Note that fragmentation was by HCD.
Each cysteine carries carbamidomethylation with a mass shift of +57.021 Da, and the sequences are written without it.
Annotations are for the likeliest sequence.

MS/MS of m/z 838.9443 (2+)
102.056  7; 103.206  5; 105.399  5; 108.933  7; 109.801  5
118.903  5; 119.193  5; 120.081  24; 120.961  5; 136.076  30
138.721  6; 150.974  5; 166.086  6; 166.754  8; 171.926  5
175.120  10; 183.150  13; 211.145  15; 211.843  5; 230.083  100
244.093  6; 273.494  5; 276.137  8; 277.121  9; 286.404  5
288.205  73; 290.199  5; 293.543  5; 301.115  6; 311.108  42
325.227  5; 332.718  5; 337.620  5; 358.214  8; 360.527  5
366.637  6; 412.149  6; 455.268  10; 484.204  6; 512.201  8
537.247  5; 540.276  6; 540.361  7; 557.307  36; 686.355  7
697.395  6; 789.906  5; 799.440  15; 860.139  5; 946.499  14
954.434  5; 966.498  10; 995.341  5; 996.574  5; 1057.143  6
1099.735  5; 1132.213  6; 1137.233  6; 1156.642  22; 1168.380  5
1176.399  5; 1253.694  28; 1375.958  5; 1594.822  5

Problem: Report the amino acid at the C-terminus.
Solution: Arginine (R).

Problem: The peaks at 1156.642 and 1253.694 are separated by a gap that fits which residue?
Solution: That is a gap of 97.052, so it matches proline (P) (residue mass 97.053).

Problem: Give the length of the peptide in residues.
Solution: Its length is 14 residues.

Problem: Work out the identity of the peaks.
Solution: 102.056: immonium E, 120.081: immonium F, 136.076: immonium Y, 175.120: y1, 183.150: int(LP-28), 211.145: int(LP), 288.205: y2, 311.108: b2, 358.214: int(PLF), 455.268: int(PPLF), 540.276: y5-17, 557.307: y5, 686.355: y6, 697.395: int(PPLFLE), 799.440: y7, 946.499: y8, 1156.642: y10, 1253.694: y11

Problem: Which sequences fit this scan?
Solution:
  YM(ox)LPPLFLEPGDLR	0.99

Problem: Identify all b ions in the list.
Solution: b2.

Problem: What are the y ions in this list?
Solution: y1, y2, y5, y6, y7, y8, y10 and y11.

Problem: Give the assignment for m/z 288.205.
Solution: mz=288.205; ion=y2; description=the last 2 residues (LR), charge 1+